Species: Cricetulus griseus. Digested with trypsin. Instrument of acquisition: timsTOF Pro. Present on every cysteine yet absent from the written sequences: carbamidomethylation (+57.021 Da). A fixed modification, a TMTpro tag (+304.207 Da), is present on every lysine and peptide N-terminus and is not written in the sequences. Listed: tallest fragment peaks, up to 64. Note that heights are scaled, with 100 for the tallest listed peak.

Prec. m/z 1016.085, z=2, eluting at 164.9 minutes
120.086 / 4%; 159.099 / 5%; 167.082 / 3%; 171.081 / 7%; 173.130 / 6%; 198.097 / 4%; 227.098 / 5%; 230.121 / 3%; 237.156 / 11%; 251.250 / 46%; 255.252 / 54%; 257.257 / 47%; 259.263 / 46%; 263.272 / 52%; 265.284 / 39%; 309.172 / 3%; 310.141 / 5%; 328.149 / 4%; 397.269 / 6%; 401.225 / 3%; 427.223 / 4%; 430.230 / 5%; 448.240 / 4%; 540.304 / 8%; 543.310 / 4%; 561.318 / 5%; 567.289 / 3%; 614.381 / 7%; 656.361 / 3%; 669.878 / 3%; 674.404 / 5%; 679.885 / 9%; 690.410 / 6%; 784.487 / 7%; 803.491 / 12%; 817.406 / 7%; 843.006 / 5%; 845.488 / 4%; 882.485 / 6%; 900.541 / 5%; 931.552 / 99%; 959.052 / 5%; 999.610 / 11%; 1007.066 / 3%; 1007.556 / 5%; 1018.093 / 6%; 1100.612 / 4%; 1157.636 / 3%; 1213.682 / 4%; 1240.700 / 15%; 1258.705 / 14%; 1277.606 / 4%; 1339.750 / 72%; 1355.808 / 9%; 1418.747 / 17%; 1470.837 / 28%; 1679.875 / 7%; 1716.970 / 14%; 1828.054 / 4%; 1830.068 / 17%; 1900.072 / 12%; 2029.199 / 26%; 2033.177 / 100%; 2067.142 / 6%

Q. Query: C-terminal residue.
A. L/I, leucine or isoleucine.

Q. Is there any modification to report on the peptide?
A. No reportable modification.

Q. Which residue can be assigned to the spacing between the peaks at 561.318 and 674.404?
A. Gap 113.086: leucine or isoleucine (L/I), residue mass 113.084.

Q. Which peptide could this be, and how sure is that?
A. SINALQPETVIITQSL
Probability: 99%
Runners-up: none

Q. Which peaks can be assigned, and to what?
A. [(931.552, "b6"), (1339.750, "b10-H2O"), (1470.837, "b11"), (1240.700, "b9-H2O"), (1258.705, "b9"), (1900.072, "b15"), (803.491, "b5"), (540.304, "int PETVI"), (690.410, "b4"), (1007.556, "prec-NH3++"), (310.141, "int PET-H2O"), (561.318, "y5"), (430.230, "y4-H2O"), (674.404, "y6"), (543.310, "y5-H2O"), (448.240, "y4"), (328.149, "int PET"), (1100.612, "y10"), (1157.636, "b8"), (1007.066, "prec-H2O++")]

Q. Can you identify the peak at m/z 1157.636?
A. At m/z 1157.636 the ion is b8, which denotes the first 8 residues (SINALQPE), charge 1+.

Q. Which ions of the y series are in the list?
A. y4, y5, y6 and y10.

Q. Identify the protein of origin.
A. Proliferation marker protein Ki-67 isoform X4 (Mki67, A0A9J7JL39), residues 1856 to 1871 (not unique: other genes encoding it, 2).